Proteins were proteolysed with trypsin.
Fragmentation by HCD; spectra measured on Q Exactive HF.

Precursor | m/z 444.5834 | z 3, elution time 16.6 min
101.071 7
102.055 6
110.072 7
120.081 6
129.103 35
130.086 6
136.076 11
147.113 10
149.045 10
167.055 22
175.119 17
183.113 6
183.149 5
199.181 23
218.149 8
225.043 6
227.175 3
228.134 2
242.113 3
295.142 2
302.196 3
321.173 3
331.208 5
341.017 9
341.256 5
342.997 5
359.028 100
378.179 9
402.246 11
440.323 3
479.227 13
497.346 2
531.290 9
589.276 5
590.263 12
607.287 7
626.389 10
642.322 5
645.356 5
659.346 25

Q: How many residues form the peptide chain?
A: A total of 12 residues.

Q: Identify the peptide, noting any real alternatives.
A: KVIVGEVQTC(cam)AK
ID confidence: secure, 99%

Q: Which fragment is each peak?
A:
- y1+, 147.113
- y2+, 218.149
- y3+, 378.179
- y4+, 479.227
- y5+, 607.287
- b3+, 341.256
- b4+, 440.323
- b5+, 497.346
- b6+, 626.389
- y1-H2O+, 129.103
- y1-NH3+, 130.086
- y5-H2O+, 589.276
- y5-NH3+, 590.263
- y5-H2O++, 295.142
- immonium Q, 101.071
- immonium E, 102.055

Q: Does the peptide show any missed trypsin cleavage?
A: Yes: after K1 (1 in all).

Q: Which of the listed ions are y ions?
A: y1, y2, y3, y4 and y5.